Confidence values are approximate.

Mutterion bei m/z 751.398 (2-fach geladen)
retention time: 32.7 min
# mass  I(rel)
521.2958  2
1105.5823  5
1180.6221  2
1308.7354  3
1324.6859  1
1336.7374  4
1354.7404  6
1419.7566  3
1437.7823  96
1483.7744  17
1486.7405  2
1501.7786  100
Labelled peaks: y9 (1105.5823); b11 (1180.6221); a12 (1308.7354); b12 (1336.7374); prec (1501.7786)
First choice: APIDRVGQTIERM[Oxidation]
Match probability: 0.85
Could also be: anything else [0.15]
Elemental formula: C62H108N20O21S; Calculated mass: 1500.7719 Da; Matched intensity: 47%; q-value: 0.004; Protein match: Heterogeneous nuclear ribonucleoprotein M (HNRNPM, P52272); Measured neutral mass: 1500.781 Da

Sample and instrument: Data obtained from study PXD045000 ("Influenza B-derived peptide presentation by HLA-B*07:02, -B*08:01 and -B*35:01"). The origin of the sample is Homo sapiens. Experimental condition: strain: C1R.B*35:01; material: B-lymphoblastoid cells; genotype: transfected with HLA-B*35:01; treatment: uninfected; extract: HLA class I peptides immunopurified with W6/32 antibody; fraction: pool 9. Keep in mind that nobody digested this sample with a protease before measuring it. Note that the instrument was Q Exactive.